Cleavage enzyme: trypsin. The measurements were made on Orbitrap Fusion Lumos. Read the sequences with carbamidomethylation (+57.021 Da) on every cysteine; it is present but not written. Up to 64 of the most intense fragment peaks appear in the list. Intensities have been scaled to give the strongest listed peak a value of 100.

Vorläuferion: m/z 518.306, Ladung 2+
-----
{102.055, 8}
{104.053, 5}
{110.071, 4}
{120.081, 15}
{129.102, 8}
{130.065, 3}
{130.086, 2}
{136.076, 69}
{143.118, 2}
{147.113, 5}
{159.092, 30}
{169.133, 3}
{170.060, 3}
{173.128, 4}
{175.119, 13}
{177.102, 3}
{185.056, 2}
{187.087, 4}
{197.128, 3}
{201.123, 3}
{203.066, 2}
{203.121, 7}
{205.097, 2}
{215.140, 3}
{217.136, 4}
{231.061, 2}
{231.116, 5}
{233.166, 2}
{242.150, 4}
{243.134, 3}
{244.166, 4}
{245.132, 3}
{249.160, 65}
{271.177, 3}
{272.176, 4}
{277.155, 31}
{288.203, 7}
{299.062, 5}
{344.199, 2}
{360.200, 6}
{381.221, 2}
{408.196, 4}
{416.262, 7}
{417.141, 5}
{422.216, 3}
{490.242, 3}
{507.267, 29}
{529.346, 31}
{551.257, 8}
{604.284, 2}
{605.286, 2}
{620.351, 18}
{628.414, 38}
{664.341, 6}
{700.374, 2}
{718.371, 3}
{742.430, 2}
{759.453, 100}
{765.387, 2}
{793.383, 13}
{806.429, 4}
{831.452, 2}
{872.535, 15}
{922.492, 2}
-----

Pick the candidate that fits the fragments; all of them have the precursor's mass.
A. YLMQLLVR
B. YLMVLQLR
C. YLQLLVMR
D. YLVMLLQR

The answer is B.

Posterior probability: 0.99
Peak annotations:
mz,ion
175.119,y1 +R
288.203,y2 +L
416.262,y3 +Q
529.346,y4 +L
628.414,y5 +V
759.453,y6 +M
872.535,y7 +L
277.155,b2 +YL
408.196,b3 +M
507.267,b4 +V
620.351,b5 +L
271.177,y2-NH3
742.430,y6-NH3
249.160,a2
203.121,internal MV-CO
217.136,internal LM-CO
231.116,internal MV
242.150,internal LQ
245.132,internal LM
344.199,internal LMV
104.053,Imm-M
136.076,Imm-Y